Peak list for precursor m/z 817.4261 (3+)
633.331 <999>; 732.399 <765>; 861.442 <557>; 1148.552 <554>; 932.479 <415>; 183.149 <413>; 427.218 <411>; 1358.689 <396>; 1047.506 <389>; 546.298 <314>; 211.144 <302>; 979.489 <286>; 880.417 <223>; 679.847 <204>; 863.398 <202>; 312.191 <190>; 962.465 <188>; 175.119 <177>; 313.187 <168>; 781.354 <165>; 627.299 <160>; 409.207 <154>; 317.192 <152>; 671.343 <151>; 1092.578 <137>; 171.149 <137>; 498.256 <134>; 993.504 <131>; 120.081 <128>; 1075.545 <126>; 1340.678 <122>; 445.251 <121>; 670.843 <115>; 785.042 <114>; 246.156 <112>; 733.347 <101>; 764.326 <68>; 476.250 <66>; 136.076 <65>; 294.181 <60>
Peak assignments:
m/z 120.081: imm(F)
m/z 136.076: imm(Y)
m/z 171.149: a2
m/z 175.119: y1
m/z 183.149: IP-CO internal
m/z 211.144: IP internal
m/z 246.156: y2
m/z 294.181: PLT-H2O internal
m/z 312.191: PLT internal
m/z 313.187: b3
m/z 317.192: y3
m/z 427.218: PLTD internal
m/z 445.251: y4
m/z 476.250: b4
m/z 498.256: PLTDA internal
m/z 546.298: y5
m/z 627.299: PLTDAE internal
m/z 633.331: y6
m/z 670.843: y13-H2O++
m/z 671.343: y13-H2O++ iso1
m/z 679.847: y13++
m/z 732.399: y7
m/z 733.347: b6
m/z 861.442: y8
m/z 863.398: b7-NH3
m/z 880.417: b7
m/z 932.479: y9
m/z 962.465: b8-NH3
m/z 979.489: b8
m/z 1047.506: y10
m/z 1075.545: b9-NH3
m/z 1092.578: b9
m/z 1148.552: y11
m/z 1340.678: y13-H2O
m/z 1358.689: y13
Likeliest peptide: VVNYQEFVIPLTDAEVSTQAAR (almost certain)
Monoisotopic mass: 2449.2489 Da | Share of listed intensity explained: 93% | Protein: Glutamate synthase (gltD, A0A2K8U383) | Precursor neutral mass: 2449.256 Da

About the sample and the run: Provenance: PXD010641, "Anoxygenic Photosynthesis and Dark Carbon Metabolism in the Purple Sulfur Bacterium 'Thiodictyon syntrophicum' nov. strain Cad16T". Sample species: Candidatus Thiodictyon syntrophicum str. Cad16. Sample details: strain: Cad16T; genome: GCA_002813775.1; material: cells from in situ dialysis bag culture; medium: autotrophic Pfennig's medium II; setting: Lake Cadagno chemocline, in situ. Enzymatic digestion was performed using trypsin. Measured on Q Exactive (HCD).